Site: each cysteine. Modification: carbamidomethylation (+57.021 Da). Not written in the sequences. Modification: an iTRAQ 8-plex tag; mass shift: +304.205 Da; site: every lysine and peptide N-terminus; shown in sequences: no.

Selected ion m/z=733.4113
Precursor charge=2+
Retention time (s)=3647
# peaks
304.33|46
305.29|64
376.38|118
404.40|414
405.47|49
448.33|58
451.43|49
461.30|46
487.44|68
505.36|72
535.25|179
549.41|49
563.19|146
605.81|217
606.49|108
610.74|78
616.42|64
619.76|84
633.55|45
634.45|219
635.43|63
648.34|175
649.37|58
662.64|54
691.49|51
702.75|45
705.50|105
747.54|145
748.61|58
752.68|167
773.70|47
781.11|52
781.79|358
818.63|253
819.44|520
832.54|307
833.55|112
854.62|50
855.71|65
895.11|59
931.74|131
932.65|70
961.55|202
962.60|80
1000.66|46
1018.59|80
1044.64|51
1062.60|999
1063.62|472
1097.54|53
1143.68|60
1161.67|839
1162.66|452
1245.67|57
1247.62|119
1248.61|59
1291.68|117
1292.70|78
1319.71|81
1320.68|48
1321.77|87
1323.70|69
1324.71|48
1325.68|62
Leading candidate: VTELALSASDR
Match probability: 99%
Modifications: only the fixed ones; Mass error: -0.7 ppm; Backbone bonds with an ion: 8 of 10; From protein: DNA-dependent protein kinase catalytic subunit (Prkdc, D3ZTN0); Protein positions: 912-922; Precursor neutral mass: 1464.808 Da
Peak identities:
* 376.38 = a1
* 404.40 = b1
* 405.47 = b1 isotope
* 448.33 = y4
* 487.44 = b2-H2O
* 505.36 = b2
* 535.25 = y5
* 606.49 = a3
* 616.42 = b3-H2O
* 634.45 = b3
* 635.43 = b3 isotope
* 648.34 = y6
* 649.37 = y6 isotope
* 747.54 = b4
* 748.61 = b4 isotope
* 818.63 = b5
* 832.54 = y8
* 833.55 = y8 isotope
* 931.74 = b6
* 932.65 = b6 isotope
* 961.55 = y9
* 962.60 = y9 isotope
* 1000.66 = b7-H2O
* 1018.59 = b7
* 1044.64 = y10-H2O
* 1062.60 = y10
* 1063.62 = y10 isotope
* 1291.68 = b10
* 1292.70 = b10 isotope

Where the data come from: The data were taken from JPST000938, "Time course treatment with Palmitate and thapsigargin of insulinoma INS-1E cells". The sample material stems from Rattus rattus. Sample conditions: material: INS-1E insulinoma cells; strain: INS-1E. Proteolytic enzyme: trypsin. Run on LTQ Orbitrap Velos, fragmented with CID. Fragment masses are of low resolution, good to about 0.5 m/z.